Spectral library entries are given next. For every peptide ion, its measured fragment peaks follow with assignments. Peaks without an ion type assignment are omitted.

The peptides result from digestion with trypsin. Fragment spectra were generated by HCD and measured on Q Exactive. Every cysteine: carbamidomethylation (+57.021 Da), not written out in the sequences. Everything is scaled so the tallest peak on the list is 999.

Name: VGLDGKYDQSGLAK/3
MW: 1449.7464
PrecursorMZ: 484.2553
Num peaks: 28
72.0813 999 immonium V
74.0604 27 y1(2+)
84.0448 77 immonium Q-NH3
84.0811 315 immonium K-NH3
86.0967 895 immonium L/I
88.0396 17 immonium D
101.0712 32 immonium Q
129.1020 606 a2
130.0860 142 y1-NH3
136.0754 154 immonium Y
143.1175 169 int(GL-CO)
147.1125 191 y1
157.0968 79 b2
157.1329 56 int(LA-CO)
171.1122 72 int(GL)
185.1282 55 int(LA)
186.1234 133 int(GK)
200.1384 26 y2-H2O
201.1231 70 y2-NH3
218.1492 88 y2
475.2842 35 y5
533.7766 30 y10(2+)
586.3200 26 y6-NH3
591.2892 26 y11(2+)
603.3479 15 y6
676.3347 16 y13(2+)
718.3710 27 y7
881.4318 15 y8
Estimated probability: 99%

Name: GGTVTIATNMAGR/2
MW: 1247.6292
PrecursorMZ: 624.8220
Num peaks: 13
158.0927 124 y1-NH3
175.1191 643 y1
198.0876 333 b3-H2O
216.0980 307 b3
232.1402 299 y2
258.1455 135 int(GTV)
297.1565 240 b4-H2O
398.2036 206 b5-H2O
548.2637 177 y5
649.3104 426 y6
720.3428 999 y7
833.4308 561 y8
934.4733 776 y9
Estimated probability: 99%

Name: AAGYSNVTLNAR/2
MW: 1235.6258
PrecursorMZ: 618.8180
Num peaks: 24
86.0968 210 immonium L/I
115.0864 310 a2
136.0754 793 immonium Y
143.0813 327 b2
157.1076 29 y1-H2O
175.1186 279 y1
186.1228 88 int(NV-CO)
193.0967 404 int(GY-CO)
200.1025 343 b3
202.0813 44 int(SN)
214.1172 27 int(NV)
221.0919 39 int(GY)
246.1549 41 y2
308.1229 37 int(GYS)
335.1708 253 a4
360.1969 147 y3
363.1641 38 b4
473.2835 179 y4
574.3303 999 y5
609.8201 34 parent-H2O(2+)
673.3999 333 y6
787.4416 489 y7
857.4448 49 y8-NH3
874.4730 857 y8
Estimated probability: 99%